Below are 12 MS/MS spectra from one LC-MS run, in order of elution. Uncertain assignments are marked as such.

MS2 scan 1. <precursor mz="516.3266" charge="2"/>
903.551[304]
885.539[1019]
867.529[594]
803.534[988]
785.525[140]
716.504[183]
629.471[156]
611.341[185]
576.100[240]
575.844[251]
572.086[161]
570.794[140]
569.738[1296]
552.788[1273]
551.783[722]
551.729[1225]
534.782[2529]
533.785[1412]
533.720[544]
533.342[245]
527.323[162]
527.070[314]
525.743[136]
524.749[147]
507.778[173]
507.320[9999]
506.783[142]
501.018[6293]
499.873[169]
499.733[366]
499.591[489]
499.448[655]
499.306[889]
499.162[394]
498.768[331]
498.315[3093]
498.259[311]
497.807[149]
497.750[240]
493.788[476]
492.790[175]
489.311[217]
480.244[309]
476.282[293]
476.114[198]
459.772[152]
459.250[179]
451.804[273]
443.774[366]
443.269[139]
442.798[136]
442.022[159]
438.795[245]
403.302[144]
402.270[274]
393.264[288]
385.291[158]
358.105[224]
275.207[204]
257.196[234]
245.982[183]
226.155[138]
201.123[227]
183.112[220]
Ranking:
1) EVSSIIKKK (prob. 0.99)
Peak identities:
a2	201.123
y2-18	257.196
y2	275.207
y3-18	385.291
y7-18^2	393.264
y7^2	402.270
y3	403.302
y8-18^2	442.798
b8^2	443.269
y8^2	451.804
b5-18	498.259
precursor-18^2	507.320
b6-18	611.341
y5	629.471
y6	716.504
y7-18	785.525
y7	803.534
b8-18	867.529
b8	885.539

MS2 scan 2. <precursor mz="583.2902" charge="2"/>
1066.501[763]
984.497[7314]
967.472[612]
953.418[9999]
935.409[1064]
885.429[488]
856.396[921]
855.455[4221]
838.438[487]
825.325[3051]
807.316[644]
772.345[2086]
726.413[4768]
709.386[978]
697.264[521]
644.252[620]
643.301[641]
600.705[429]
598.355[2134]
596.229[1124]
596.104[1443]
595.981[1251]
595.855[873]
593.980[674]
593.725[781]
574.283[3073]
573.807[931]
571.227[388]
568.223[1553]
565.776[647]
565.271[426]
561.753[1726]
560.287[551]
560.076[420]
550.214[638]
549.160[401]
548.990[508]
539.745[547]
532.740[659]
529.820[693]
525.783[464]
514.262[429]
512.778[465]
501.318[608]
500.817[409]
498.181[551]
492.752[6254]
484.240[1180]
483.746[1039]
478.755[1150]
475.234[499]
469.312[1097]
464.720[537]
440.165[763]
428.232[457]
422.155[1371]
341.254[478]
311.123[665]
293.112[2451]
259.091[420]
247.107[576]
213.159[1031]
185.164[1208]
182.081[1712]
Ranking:
1) VLKQEQEEY (prob. 0.99)
Peak identities:
y1	182.081
a2	185.164
b2	213.159
int(EE)	259.091
y2-18	293.112
y2	311.123
b3	341.254
y3-18	422.155
b7^2	428.232
y3	440.165
b4	469.312
b8-18^2	483.746
b8-17^2	484.240
b8^2	492.752
int(KQEQ)	514.262
y4-18	550.214
y4	568.223
precursor-18^2	574.283
b5	598.355
y5	697.264
b6-17	709.386
b6	726.413
y6-18	807.316
y6	825.325
b7	855.455
y7-18	935.409
y7	953.418
b8-17	967.472
b8	984.497
y8	1066.501

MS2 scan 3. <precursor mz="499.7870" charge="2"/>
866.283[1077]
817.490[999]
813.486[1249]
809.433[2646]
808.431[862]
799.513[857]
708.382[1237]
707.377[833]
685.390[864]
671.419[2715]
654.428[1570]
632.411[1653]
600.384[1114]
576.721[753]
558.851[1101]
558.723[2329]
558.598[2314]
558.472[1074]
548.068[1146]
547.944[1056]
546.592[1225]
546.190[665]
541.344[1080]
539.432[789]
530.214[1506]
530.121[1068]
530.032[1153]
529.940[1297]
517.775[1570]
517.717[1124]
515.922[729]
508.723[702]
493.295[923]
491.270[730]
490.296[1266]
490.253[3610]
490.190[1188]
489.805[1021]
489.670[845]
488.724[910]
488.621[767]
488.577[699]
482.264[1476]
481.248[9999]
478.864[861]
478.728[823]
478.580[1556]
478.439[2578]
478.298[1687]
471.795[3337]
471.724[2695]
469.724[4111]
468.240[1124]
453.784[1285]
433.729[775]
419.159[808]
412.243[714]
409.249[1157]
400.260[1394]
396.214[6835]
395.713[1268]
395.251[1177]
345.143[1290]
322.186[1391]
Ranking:
1) GQKKVLYY (prob. 0.90)
Peak identities:
y2	345.143
b7^2	409.249
precursor-17^2	491.270
b5	541.344
b6	654.428
y5	685.390
y6	813.486
b7	817.490

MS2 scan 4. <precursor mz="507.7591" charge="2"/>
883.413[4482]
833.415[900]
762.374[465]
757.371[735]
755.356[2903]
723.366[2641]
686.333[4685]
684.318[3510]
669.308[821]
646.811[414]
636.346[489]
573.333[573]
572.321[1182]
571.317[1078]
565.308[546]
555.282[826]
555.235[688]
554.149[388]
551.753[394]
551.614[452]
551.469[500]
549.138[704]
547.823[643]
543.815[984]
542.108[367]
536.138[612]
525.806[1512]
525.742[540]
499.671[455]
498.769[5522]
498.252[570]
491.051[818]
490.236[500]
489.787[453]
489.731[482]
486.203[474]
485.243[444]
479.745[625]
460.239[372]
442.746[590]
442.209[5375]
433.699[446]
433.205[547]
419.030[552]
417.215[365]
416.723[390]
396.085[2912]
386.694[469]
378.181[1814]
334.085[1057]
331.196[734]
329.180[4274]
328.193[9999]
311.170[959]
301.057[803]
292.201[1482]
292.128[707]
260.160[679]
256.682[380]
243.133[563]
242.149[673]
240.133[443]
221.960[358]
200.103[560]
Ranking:
1) KEAPEEAQL (prob. 0.99)
Peak identities:
int(AQ)	200.103
b2-18	240.133
y2-18	242.149
y2-17	243.133
y2	260.160
b3-18	311.170
b3	329.180
y3	331.196
b7^2	378.181
b8-18^2	433.205
b8-17^2	433.699
b8^2	442.209
y4	460.239
y6-17	669.308
b6	684.318
y6	686.333
b7	755.356
y7	757.371
b8	883.413

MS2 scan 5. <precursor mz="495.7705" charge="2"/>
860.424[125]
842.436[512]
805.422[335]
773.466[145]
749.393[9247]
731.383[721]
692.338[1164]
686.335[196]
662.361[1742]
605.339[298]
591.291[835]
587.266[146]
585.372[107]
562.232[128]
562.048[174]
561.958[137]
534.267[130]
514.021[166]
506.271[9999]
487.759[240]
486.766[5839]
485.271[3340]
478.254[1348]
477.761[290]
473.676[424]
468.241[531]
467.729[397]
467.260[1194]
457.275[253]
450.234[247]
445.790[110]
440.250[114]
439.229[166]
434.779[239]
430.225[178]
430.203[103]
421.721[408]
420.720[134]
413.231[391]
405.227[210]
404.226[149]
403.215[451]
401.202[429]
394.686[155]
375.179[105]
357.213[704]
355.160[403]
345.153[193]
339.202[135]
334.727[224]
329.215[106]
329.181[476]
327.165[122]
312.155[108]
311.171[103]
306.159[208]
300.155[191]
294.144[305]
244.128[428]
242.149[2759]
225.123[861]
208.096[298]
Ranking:
1) LQSGVPSRF (prob. 0.99)
Peak identities:
b2-17	225.123
b2	242.149
int(SGV)	244.128
b3-18	311.171
b3-17	312.155
b3	329.181
b8-18^2	404.226
b8^2	413.231
y8-18^2	430.225
y8^2	439.229
a5	457.275
b5-18	467.260
b5-17	468.241
b5	485.271
precursor-18^2	486.766
y4	506.271
y5	605.339
y6	662.361
y7-18	731.383
y7	749.393
y8-17	860.424
Probable co-eluting peptide: GEITGEVRM (2+), giving b3 300.155, y2 306.159, b4 401.202, y3 405.227, y4 534.267, b6 587.266, y5 591.291, b7 686.335, y6 692.338, y7 805.422, b8 842.436

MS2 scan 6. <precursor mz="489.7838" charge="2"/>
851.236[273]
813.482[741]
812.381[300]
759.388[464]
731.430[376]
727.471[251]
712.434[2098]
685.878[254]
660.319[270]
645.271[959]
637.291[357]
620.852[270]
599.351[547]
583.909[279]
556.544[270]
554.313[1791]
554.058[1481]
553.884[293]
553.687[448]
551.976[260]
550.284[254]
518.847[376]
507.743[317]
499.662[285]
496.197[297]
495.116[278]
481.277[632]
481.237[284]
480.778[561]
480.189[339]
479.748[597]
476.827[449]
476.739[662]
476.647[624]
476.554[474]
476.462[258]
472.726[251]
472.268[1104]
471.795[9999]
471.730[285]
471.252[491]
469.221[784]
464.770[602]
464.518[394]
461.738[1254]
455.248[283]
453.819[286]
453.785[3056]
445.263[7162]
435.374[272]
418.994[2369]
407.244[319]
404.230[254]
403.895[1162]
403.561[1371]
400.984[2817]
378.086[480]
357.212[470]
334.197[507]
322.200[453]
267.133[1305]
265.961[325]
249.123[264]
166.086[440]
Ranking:
1) VKVNGTITF (prob. 0.30)
2) TERLVLTF (prob. 0.25)
Peak identities for the leading candidate:
y1	166.086
y2-18	249.123
y2	267.133
b8^2	407.244
precursor-18^2	480.778
precursor-18^2 iso1	481.277
b6	599.351
b7	712.434
b8	813.482

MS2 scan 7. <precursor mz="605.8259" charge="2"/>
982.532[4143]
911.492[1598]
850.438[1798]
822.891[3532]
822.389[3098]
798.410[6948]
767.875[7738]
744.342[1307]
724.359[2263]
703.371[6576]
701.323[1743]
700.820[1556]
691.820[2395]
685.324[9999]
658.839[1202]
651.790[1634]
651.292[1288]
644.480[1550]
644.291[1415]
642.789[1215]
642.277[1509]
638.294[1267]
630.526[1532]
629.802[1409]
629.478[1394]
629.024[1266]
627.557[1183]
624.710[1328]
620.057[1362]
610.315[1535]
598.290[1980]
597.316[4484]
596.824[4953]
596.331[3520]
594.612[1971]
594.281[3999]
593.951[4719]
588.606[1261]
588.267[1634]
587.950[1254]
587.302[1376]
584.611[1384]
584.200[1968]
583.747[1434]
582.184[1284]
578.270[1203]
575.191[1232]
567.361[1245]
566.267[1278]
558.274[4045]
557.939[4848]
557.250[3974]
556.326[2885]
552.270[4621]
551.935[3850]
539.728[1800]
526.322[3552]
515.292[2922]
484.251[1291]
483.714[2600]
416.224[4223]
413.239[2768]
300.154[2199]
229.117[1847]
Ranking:
1) VEALISNSHQL (prob. 0.99)
Peak identities:
b2	229.117
b3	300.154
b4	413.239
y4	484.251
b5	526.322
precursor-18^2	596.824
y5	598.290
y6	685.324
y7	798.410
y8	911.492
y9	982.532

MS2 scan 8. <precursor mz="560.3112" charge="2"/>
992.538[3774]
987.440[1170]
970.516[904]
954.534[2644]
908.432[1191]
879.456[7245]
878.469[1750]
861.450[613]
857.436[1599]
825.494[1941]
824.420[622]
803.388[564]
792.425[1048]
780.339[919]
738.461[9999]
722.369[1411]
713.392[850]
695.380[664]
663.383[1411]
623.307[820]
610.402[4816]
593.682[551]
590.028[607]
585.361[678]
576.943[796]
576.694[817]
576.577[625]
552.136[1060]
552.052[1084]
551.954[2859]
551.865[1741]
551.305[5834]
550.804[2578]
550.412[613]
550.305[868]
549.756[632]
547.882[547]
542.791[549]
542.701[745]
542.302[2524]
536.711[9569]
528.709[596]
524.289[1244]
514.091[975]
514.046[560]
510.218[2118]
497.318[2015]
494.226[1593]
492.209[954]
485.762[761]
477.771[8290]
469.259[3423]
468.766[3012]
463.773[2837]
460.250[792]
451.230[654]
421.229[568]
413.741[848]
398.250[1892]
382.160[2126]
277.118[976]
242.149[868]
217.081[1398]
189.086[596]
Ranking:
1) LQRVLQSEF (prob. 0.99)
Peak identities:
int(SE-28)	189.086
int(SE)	217.081
b2	242.149
y2-18	277.118
y3	382.160
b3	398.250
b8-18^2	468.766
b8-17^2	469.259
b8^2	477.771
y4-18	492.209
b4	497.318
y4	510.218
precursor-18^2	551.305
b5	610.402
y5	623.307
y6	722.369
b6	738.461
b7	825.494
y7-17	861.450
y7	878.469
b8	954.534

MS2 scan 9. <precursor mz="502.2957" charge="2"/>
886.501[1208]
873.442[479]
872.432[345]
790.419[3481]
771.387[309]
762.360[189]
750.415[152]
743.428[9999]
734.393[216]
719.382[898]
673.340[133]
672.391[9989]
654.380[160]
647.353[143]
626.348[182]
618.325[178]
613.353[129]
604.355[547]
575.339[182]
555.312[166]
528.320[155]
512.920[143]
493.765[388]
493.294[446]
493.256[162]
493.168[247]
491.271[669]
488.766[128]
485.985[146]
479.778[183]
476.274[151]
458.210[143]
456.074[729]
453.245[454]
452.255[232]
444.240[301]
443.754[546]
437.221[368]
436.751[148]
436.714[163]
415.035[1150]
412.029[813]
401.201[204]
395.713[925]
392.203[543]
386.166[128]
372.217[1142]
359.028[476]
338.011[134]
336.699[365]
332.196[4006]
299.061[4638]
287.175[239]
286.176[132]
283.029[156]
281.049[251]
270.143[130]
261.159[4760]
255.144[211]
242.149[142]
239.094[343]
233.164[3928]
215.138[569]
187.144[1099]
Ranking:
1) FLAPVKTEV (prob. 0.99)
Peak identities:
a2	233.164
b2	261.159
b3	332.196
y6^2	336.699
y7^2	372.217
b8^2	443.754
y4	476.274
b5	528.320
int(PVKTE)	555.312
y5	575.339
y6-18	654.380
y6	672.391
y7	743.428
b8	886.501
Probable co-eluting peptide: TLADLVHHV (2+), giving b2 215.138, y2 255.144, b3 286.176, y3 392.203, b4 401.201, y4 491.271, y5 604.355, b6 613.353, y6 719.382, b7 750.415, y7 790.419

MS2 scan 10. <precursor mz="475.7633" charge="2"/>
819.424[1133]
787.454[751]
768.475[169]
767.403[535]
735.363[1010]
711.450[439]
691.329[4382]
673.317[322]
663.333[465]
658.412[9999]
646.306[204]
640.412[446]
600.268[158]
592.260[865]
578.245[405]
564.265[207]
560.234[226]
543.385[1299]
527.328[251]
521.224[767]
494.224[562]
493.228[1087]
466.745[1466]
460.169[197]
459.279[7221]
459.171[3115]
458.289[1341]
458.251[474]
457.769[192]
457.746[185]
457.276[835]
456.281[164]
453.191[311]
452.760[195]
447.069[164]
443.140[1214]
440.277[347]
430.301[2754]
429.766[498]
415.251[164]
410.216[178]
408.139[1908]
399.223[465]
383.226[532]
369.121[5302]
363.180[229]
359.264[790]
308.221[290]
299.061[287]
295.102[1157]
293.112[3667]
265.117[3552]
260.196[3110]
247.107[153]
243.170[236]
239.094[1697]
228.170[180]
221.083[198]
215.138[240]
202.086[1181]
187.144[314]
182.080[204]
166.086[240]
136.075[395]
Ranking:
1) YEDIAVKL (prob. 0.99)
Peak identities:
immonium Y	136.075
int(VK)	228.170
y2-17	243.170
y2	260.196
a2	265.117
b2	293.112
y3	359.264
int(DIAV)	399.223
b3	408.139
b7^2	410.216
y4	430.301
a4	493.228
b4	521.224
y5	543.385
a5	564.265
b5	592.260
y6	658.412
a6	663.333
b6-18	673.317
b6	691.329
y7	787.454
b7	819.424
Probable co-eluting peptide: SGRLLLAGY (2+), giving y1 182.080, b5 527.328, b6 640.412, b7 711.450, b8 768.475

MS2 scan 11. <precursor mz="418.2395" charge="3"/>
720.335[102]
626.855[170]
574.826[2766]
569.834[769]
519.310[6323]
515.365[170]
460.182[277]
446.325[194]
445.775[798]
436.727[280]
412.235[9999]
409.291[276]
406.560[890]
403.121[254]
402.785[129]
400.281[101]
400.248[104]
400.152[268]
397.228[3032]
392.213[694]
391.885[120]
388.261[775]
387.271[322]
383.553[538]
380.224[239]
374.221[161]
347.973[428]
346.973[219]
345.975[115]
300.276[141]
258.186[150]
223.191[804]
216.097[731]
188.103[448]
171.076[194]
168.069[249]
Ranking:
1) NTFDFIKVLR (prob. 0.99)
Peak identities:
a2	188.103
b2	216.097
y4^2	258.186
y9^3	380.224
y3	387.271
y6^2	388.261
precursor-18^3	412.235
y7^2	445.775
b4-18	460.182
y4	515.365
y8^2	519.310
y9^2	569.834
precursor^2	626.855
b6-18	720.335

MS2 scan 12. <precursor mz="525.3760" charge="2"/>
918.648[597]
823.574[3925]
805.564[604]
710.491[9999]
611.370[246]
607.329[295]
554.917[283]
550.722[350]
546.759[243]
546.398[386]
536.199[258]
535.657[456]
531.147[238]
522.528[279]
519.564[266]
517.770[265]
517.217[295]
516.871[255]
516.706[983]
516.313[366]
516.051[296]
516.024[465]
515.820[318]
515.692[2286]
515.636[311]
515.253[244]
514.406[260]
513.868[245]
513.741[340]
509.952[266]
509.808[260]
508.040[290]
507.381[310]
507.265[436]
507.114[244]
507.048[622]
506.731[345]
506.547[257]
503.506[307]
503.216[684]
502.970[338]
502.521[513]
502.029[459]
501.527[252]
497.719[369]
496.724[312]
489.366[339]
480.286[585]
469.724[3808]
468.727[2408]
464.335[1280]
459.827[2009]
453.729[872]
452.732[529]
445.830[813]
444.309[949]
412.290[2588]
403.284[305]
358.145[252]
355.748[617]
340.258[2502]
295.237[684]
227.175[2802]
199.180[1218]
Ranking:
1) ILLPIRVLL (prob. 0.80)
2) LLLLPRVLL (prob. 0.10)
Peak identities for the leading candidate:
a2	199.180
b2	227.175
b3	340.258
y6^2	355.748
b7^2	403.284
y7^2	412.290
b8^2	459.827
y6	710.491
b7	805.564
y7	823.574
b8	918.648

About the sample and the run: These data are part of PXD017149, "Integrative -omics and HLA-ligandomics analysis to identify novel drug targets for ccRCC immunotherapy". This one is from Homo sapiens. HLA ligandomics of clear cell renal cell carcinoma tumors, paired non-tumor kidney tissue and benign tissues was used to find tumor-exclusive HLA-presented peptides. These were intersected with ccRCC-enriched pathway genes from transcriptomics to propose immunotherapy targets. Sample details: material: tumor tissue; clinical group: clear cell renal cell carcinoma; extract: HLA class I peptides (W6/32 immunoprecipitation). Prep note: protease digestion skipped. Precursors were fragmented using CID; instrument: LTQ Orbitrap.